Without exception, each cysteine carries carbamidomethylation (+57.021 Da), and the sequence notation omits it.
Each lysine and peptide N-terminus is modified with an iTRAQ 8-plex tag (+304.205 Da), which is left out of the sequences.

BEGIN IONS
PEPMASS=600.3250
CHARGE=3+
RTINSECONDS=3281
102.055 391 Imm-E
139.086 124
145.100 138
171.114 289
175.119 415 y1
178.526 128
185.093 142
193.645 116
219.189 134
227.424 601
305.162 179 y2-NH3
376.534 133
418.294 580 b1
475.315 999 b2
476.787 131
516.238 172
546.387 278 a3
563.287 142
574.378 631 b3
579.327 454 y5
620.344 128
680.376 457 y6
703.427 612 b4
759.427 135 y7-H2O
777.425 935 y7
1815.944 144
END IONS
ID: LGVEFGDPTGSLFR
Estimated probability: 99%
Mods: only the fixed ones
Molecular formula: C75[13C]7H127N20[15N]O24
Cleavages seen: 8 of 13
Protein: 2',5'-phosphodiesterase 12 (PDE12, A0A452EK59)
Stretches of unproven order: F5-D7, G10-F13

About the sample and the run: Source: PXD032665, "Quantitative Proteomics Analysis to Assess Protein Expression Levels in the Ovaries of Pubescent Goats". Species: Capra hircus. Conditions of this sample: strain: Anhui white goat; material: ovary; itraq mix: prepubertal and pubertal ovaries. Enzyme: trypsin. Recorded on Q Exactive HF.